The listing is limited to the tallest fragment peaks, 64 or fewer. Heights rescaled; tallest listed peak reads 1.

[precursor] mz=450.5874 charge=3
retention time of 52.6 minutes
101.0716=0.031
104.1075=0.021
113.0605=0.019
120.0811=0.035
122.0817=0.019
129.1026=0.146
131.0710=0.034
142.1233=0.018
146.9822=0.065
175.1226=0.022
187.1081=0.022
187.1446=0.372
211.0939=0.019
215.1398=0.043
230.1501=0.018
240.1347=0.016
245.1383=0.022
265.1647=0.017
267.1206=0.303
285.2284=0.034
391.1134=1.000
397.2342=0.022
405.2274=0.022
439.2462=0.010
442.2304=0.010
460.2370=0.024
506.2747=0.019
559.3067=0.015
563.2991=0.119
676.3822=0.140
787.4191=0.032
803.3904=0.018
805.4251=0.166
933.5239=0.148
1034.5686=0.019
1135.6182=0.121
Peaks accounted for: 187.1446 is a2, 215.1398 is b2, 405.2274 is y3, 506.2747 is y4, 559.3067 is y10-18^2+, 563.2991 is y5, 676.3822 is y6, 787.4191 is y7-18, 805.4251 is y7, 933.5239 is y8, 1034.5686 is y9, 1135.6182 is y10
Putative peptide: TITTKELGTVMR - 99%
Share of listed intensity explained: 39%; Organism: Homo sapiens; Observed mass: 1348.740 Da; Residues whose order the peaks leave open: T1-I2, V10-R12

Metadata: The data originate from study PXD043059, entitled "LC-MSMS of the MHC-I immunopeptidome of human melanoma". The sample comes from Homo sapiens. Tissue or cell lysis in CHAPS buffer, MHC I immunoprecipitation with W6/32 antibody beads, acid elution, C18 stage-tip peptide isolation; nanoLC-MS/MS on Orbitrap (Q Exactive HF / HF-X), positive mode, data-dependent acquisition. Conditions of this sample: extract: MHC class I immunoprecipitated peptides. The spectra come from peptides that were not subjected to protease digestion.